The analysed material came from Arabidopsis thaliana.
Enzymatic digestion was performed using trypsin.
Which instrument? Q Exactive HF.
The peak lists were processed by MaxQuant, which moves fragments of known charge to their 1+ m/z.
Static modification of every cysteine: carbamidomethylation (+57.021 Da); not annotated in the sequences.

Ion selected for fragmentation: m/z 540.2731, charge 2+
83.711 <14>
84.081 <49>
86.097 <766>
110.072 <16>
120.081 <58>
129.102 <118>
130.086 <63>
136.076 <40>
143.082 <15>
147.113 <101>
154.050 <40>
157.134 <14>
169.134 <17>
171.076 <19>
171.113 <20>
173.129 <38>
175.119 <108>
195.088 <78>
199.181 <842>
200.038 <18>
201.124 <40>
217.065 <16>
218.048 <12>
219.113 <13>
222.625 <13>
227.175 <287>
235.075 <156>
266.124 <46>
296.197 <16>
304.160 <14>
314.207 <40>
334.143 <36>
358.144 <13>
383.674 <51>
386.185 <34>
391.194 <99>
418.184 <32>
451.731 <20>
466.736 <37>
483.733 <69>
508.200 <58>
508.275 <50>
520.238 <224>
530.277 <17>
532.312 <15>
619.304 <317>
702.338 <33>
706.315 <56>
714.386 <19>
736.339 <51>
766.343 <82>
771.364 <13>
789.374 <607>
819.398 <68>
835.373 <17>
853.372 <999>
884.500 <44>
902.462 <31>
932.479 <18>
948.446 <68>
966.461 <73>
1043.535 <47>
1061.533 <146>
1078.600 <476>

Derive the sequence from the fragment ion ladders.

The 2+ precursor ion, m/z 540.2731, has neutral mass 1078.532 Da.

y-ion ladder, read starting at the C-terminus, from H2O plus a proton (19.018):
y1 175.119: +156.101 = R
y2 304.160: +129.041 = E
y3 391.194: +87.034 = S
y4 520.238: +129.044 = E
y5 619.304: +99.066 = V
y6 766.343: +147.039 = M(+15.99)
y7 853.372: +87.029 = S
y8 966.461: +113.089 = L/I
Last y ion to whole peptide (MH+): 113.08 = L/I

The b ladder begins at 1.007 (a proton) and is read from the N-terminus:
b2 227.175: +226.168 = a mass that would fit L/I + L/I
b3 314.207: +87.032 = S

The spectrum is assigned to LLSM(+15.99)VESER, calculated mass 1078.533 Da. These steps cannot tell L from I.

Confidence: firm, 99%
Assignments: 86.097 [Imm-L/I]; 173.129 [int LS-CO]; 175.119 [y_1+]; 199.181 [a_2+]; 201.124 [int LS]; 217.065 [int SM(+15.99)-H2O]; 227.175 [b_2+]; 235.075 [int SM(+15.99)]; 296.197 [b_3-H2O+]; 304.160 [y_2+]; 314.207 [b_3+]; 334.143 [int SM(+15.99)V]; 383.674 [y_6++]; 391.194 [y_3+]; 418.184 [y_7-H2O++]; 451.731 [y_8-CH4SO++]; 483.733 [y_8++]; 508.275 [parent-CH4SO++]; 520.238 [y_4+]; 619.304 [y_5+]; 702.338 [y_6-CH4SO+]; 766.343 [y_6+]; 789.374 [y_7-CH4SO+]; 853.372 [y_7+]; 902.462 [y_8-CH4SO+]; 948.446 [y_8-H2O+]; 966.461 [y_8+]